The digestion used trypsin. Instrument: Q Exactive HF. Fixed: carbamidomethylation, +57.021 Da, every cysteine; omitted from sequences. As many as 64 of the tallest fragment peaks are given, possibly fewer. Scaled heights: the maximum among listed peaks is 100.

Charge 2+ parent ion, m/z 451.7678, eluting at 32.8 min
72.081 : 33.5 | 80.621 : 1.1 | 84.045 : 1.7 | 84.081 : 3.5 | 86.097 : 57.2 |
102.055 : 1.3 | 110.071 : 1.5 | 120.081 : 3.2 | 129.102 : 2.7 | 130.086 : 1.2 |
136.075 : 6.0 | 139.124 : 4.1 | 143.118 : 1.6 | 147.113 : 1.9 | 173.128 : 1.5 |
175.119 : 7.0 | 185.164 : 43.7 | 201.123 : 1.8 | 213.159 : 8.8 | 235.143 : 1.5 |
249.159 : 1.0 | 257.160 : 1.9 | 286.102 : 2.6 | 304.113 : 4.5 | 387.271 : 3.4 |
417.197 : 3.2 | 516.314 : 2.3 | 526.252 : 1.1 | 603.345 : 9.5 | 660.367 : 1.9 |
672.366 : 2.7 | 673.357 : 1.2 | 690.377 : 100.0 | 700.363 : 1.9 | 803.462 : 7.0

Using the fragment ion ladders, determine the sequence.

The neutral mass calculated from the precursor m/z 451.7678 and charge 2+ is 901.521 Da.

y series, C-terminal end first, starting from the mass of water plus a proton (19.018):
y1 175.119: +156.101 = R
y3 387.271: +212.152 = a gap, perhaps L/I + V
y4 516.314: +129.043 = E
y5 603.345: +87.031 = S
y6 690.377: +87.032 = S
y7 803.462: +113.085 = L/I
Taking the last y ion from MH+ leaves 99.07 = V

Sequence with mass gaps: VLSSE[212.152 Da]R. Each L may be isoleucine.

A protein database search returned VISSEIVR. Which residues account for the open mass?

- IV: calculated 212.152, observed 212.152
Total: 901.523 Da calculated, 901.521 Da from the precursor.

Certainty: 99%
Assigned peaks:
  72.081 imm. V
  84.045 imm. E-18
  86.097 imm. L/I
  102.055 imm. E
  173.128 int. IS-28
  175.119 y1
  185.164 a2
  201.123 int. IS
  213.159 b2
  257.160 y2-17
  286.102 int. SSE-18
  304.113 int. SSE
  387.271 y3
  417.197 int. ISSE
  516.314 y4
  603.345 y5
  672.366 y6-18
  673.357 y6-17
  690.377 y6
  803.462 y7